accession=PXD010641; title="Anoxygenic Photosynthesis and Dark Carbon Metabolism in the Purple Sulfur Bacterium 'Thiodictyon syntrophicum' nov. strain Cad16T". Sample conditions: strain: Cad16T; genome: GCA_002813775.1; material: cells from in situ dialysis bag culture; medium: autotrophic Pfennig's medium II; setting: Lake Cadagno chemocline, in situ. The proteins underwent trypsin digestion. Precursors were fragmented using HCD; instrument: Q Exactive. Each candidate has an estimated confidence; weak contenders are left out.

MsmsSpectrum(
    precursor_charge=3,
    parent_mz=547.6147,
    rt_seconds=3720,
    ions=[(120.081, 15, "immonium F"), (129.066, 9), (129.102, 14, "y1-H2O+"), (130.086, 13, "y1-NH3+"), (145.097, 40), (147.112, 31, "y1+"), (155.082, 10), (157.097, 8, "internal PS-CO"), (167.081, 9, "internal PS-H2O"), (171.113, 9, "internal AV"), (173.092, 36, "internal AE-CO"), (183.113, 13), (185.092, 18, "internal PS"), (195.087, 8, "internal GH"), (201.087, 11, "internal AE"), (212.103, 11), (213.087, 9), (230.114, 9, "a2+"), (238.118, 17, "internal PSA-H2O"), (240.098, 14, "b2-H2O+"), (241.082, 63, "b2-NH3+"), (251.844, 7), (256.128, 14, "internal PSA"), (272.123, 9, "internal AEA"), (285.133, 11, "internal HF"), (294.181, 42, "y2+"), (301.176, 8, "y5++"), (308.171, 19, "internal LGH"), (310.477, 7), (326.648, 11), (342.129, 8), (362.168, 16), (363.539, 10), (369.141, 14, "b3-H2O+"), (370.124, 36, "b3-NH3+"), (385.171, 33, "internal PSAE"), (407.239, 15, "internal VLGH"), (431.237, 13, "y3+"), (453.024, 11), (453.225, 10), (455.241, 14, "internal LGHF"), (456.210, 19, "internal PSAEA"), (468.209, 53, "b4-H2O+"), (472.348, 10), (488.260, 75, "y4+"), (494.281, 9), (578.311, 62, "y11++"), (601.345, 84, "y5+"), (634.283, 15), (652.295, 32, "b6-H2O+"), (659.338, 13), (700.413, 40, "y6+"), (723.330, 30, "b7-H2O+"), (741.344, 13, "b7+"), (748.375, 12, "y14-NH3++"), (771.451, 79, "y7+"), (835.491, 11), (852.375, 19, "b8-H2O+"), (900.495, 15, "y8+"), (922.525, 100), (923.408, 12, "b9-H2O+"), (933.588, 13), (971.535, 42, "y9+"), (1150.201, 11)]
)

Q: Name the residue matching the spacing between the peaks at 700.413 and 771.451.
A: The two peaks differ by 71.038; this matches alanine (A), residue mass 71.037.

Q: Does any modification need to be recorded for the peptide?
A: The answer is no.

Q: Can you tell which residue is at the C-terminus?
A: K, lysine.

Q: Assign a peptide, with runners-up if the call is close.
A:
1) QEEVPSAEAVLGHFK (confidence 99%)